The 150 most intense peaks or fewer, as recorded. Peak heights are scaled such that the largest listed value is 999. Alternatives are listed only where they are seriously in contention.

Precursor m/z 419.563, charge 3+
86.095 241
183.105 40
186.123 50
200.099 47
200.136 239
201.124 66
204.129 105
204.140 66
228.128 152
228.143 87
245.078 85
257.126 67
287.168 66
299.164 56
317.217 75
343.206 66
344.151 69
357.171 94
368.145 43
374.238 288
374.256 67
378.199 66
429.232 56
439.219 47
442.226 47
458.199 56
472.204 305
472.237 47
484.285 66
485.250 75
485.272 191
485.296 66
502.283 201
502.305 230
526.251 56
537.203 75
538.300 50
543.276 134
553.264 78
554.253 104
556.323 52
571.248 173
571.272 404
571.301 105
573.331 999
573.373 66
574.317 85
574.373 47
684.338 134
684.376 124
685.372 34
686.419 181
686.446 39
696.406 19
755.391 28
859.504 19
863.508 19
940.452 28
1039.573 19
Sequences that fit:
- NIEDVIAQGIGK: 99%
Calculated mass: 1255.6772 Da; Cleavages seen: 7 of 11; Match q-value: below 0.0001; Protein match: Large ribosomal subunit protein P2 (RPLP2, P05387); Precursor neutral mass: 1255.667 Da; Order not shown by the fragments: N1-E3, I10-K12
Labelled peaks:
* 573.33 = y6
* 571.27 = b5
* 472.20 = b4
* 374.24 = y4
* 86.10 = imm. L/I
* 200.14 = a2
* 502.31 = y5
* 485.27 = y5-NH3
* 686.42 = y7
* 543.28 = a5
* 554.25 = b5-NH3
* 357.17 = b3
* 245.08 = int ED
* 553.26 = b5-H2O
* 317.22 = y3
* 257.13 = int AQG
* 287.17 = y6 2+
* 186.12 = y2-H2O
* 755.39 = b7
* 940.45 = b9

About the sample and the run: Biological source: Homo sapiens. Digestion protease: trypsin. Instrument = TripleTOF 5600.